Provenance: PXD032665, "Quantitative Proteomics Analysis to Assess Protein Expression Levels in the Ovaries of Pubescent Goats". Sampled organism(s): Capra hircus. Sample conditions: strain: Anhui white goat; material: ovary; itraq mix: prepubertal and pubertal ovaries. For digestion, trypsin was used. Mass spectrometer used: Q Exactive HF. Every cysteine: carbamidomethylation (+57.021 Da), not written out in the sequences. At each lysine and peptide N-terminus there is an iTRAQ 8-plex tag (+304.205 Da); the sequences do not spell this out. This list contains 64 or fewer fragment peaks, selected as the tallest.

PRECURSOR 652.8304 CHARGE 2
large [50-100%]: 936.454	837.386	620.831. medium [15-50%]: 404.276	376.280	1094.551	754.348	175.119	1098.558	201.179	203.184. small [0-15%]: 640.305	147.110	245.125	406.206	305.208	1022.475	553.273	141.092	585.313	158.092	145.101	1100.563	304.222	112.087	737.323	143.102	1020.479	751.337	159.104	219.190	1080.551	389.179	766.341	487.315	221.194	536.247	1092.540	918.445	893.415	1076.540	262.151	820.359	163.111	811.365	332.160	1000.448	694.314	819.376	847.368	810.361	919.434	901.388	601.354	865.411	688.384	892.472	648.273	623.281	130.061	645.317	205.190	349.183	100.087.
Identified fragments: 112.09 -> R-NH3 immonium; 158.09 -> y1-NH3; 175.12 -> y1; 245.13 -> y2-NH3; 262.15 -> y2; 332.16 -> y3-NH3; 349.18 -> y3; 389.18 -> y4-NH3; 406.21 -> y4; 487.32 -> b2-CH4SO; 536.25 -> y5-NH3; 553.27 -> y5; 620.83 -> parent-CH4SO^2+; 623.28 -> y6-NH3; 640.31 -> y6; 737.32 -> y7-NH3; 754.35 -> y7; 837.39 -> y8-CH4SO; 901.39 -> y8
Best candidate: VM[+15.9949]NSFGSSR (confident)
Share of listed intensity explained: 37%